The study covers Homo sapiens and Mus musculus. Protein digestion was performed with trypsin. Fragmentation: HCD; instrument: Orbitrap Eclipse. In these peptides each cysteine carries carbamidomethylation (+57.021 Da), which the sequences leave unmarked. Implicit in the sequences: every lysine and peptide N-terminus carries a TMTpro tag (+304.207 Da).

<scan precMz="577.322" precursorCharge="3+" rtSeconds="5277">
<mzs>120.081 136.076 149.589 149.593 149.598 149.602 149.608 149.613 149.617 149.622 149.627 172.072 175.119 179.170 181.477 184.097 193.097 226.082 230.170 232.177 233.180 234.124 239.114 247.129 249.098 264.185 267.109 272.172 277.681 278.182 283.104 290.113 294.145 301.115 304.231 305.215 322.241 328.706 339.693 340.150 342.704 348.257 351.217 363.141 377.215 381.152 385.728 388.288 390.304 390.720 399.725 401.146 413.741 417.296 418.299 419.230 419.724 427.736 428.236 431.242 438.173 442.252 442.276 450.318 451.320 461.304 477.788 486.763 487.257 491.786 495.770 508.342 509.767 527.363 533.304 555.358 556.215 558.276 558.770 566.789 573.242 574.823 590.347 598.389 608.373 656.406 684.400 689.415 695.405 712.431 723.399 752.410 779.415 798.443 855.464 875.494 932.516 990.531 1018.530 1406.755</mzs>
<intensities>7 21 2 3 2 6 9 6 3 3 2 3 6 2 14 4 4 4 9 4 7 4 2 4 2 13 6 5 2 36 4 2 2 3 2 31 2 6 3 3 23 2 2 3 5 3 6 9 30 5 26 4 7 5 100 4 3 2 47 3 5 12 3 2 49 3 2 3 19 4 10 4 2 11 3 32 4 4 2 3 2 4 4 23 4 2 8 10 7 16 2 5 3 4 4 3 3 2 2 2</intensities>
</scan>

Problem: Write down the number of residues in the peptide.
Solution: Residue count: 9.

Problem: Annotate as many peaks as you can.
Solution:
y(1) +K	451.320
y(2) +F	598.389
y(3) +N	712.431
y(4) +Y	875.494
y(5) +G	932.516
b(1) +I	418.299
b(2) +H	555.358
b(2)^2	278.182
b(3) +E	684.400
b(3)^2	342.704
b(4) +N	798.443
b(4)^2	399.725
b(5) +G	855.464
b(5)^2	428.236
b(6) +Y	1018.530
b(6)^2	509.767
b(7)^2 +N	566.789
y(3)-NH3	695.405
b(4)-H2O^2	390.720
b(5)-H2O^2	419.230
b(5)-NH3^2	419.724
b(7)-NH3^2	558.276
a(1)	390.304
a(2)	527.363
a(3)	656.406
a(6)	990.531
int. NG	172.072
int. HE-CO	239.114
int. HE-H2O	249.098
int. HE	267.109
int. ENG-H2O	283.104
int. ENG	301.115
int. HEN-H2O	363.141
int. HEN	381.152
int. HENG	438.173
imm. F	120.081
imm. Y	136.076
cleaved tag	305.215

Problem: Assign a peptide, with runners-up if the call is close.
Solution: IHENGYNFK (0.99)